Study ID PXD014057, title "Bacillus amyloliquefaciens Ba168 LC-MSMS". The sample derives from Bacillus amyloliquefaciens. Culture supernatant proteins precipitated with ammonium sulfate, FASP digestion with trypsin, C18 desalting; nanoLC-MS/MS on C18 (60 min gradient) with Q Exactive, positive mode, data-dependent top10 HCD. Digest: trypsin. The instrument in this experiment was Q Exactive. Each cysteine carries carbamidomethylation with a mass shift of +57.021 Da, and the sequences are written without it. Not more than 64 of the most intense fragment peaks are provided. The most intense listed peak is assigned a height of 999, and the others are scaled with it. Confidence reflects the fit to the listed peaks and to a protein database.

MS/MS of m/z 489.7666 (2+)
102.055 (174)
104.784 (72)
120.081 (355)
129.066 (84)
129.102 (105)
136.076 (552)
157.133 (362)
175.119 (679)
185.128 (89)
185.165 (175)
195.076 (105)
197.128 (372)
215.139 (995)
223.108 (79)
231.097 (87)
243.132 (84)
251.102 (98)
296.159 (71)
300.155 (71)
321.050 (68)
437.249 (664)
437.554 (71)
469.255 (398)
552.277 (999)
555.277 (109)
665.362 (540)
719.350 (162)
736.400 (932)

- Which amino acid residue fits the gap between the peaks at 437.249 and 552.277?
  Observed 115.028, residue mass 115.027, matched to aspartate (D).

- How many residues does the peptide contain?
  Its length is 8 residues.

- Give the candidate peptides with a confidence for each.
  ELALDYVR [near certain, 99%]

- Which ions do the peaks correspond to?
  a1+ at 102.055, imm(Y) at 136.076, internal LA-CO at 157.133, y1+ at 175.119, internal LA at 185.128, a2+ at 215.139, b2+ at 243.132, b3-H2O+ at 296.159, internal ALD at 300.155, y3+ at 437.249, y4+ at 552.277, y5+ at 665.362, y6+ at 736.400